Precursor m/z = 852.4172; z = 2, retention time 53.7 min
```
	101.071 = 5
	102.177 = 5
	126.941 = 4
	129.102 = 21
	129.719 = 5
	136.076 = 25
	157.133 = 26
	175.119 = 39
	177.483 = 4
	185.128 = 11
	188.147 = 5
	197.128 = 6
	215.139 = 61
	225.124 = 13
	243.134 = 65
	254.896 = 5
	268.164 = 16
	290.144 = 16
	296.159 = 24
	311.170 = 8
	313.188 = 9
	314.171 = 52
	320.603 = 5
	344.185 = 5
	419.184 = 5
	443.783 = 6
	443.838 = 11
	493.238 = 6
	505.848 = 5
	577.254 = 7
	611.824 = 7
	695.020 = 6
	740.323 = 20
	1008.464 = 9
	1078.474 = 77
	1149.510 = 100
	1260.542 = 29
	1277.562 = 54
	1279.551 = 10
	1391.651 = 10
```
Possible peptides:
  ELAIQAAN(-nh3)GIYSAEDR | fair
Neutral mass: 1702.820 Da
Identified fragments: 1149.510 is y11+ | 1078.474 is y10+ | 243.134 is b2+ | 215.139 is a2+ | 1277.562 is y12+ | 314.171 is b3+ | 175.119 is y1+ | 1260.542 is y12-NH3+ | 157.133 is internal LA-CO | 136.076 is imm Y | 296.159 is b3-H2O+ | 740.323 is y6+ | 290.144 is y2+ | 225.124 is b2-H2O+ | 185.128 is internal LA | 313.188 is internal AIQ | 577.254 is y5+ | 419.184 is y3+ | 101.071 is imm Q

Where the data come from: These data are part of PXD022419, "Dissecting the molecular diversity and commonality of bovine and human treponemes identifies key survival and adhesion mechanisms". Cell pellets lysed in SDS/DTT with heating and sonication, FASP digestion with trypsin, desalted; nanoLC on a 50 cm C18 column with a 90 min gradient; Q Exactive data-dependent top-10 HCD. Recorded for this sample: material: cell pellet. Enzyme: trypsin. Mass spectrometer used: Q Exactive.